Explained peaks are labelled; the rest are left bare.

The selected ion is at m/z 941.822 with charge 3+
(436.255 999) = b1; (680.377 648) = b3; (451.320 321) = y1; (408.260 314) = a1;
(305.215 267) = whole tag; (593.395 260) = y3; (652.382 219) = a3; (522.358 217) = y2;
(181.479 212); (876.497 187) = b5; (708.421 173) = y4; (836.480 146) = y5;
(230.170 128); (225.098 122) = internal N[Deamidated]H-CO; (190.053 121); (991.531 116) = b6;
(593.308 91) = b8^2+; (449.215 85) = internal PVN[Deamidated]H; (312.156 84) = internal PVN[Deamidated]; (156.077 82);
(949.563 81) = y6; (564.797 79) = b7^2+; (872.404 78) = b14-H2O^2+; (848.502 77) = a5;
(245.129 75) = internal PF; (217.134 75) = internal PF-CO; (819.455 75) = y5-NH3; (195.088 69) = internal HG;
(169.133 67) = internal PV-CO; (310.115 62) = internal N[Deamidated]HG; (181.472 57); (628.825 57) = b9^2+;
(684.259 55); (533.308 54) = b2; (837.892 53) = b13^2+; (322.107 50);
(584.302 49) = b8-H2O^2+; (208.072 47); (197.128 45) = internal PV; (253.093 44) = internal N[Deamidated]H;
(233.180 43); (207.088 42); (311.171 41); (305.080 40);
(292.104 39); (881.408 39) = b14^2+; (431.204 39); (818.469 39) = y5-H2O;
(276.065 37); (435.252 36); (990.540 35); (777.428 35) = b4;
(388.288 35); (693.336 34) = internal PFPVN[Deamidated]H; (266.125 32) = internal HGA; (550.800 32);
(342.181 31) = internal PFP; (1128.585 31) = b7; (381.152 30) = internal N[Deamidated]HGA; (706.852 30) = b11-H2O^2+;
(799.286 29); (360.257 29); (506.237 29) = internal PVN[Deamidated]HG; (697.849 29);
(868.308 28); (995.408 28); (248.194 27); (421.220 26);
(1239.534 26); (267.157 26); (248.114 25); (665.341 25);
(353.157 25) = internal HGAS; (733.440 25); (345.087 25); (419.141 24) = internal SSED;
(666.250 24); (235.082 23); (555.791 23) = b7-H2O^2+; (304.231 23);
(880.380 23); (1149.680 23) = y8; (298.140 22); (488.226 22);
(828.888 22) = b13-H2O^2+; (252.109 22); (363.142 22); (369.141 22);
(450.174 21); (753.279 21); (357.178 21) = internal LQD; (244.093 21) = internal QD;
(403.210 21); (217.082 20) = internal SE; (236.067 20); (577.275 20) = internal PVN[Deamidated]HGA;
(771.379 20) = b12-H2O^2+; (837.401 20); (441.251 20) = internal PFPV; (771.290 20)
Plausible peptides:
1) [TMTpro]-MPFPVN[Deamidated]HGASSEDSLLQDAAK[TMTpro], very high
Matched intensity: 76% | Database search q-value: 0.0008 | Protein's organism: Mus musculus | Measured neutral mass: 2822.444 Da

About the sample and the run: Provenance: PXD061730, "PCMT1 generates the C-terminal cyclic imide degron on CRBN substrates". Species listed for the study: Homo sapiens and Mus musculus. Conditions of this sample: run type: fraction series; material: hippocampus; tmt channels: wild type and Crbn knockout mice (4 each); fraction: 10. Digest: trypsin. Instrument and fragmentation method: Orbitrap Eclipse, HCD.